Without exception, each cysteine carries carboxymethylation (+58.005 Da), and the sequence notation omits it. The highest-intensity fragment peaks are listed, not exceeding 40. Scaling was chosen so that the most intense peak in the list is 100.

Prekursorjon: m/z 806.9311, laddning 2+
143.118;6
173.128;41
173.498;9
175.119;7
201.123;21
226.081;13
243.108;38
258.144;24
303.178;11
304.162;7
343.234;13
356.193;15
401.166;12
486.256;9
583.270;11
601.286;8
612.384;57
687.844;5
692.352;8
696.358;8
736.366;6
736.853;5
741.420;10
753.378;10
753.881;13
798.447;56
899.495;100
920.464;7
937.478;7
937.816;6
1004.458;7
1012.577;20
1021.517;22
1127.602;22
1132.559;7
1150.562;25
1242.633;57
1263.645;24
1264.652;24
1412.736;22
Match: TVGIDDITGEPLVQR
Probability: 99%
Modified residues: none | Chemical formula: C69H117N19O25 | Precursor error: +0.5 ppm | Cleavages seen: 11 of 14 | Order taken from the database: T1-V2, P11-V13
Explained peaks:
ion	m/z
y8	899.495
y5	612.384
y11	1242.633
y7	798.447
a2	173.128
b3	258.144
y10	1127.602
y13	1412.736
b2	201.123
y9	1012.577
int(GIDD)	401.166
y2	303.178
b6-H2O	583.270
y6	741.420
b5	486.256
b7-H2O	696.358
b6	601.286
y1	175.119

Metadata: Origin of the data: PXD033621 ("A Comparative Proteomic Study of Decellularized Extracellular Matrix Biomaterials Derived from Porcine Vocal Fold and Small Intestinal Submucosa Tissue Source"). In terms of species, the sample is from Sus scrofa. Conditions of this sample: material: vocal fold; treatment: native (not decellularized). enzyme=trypsin. Data were collected on Orbitrap Fusion.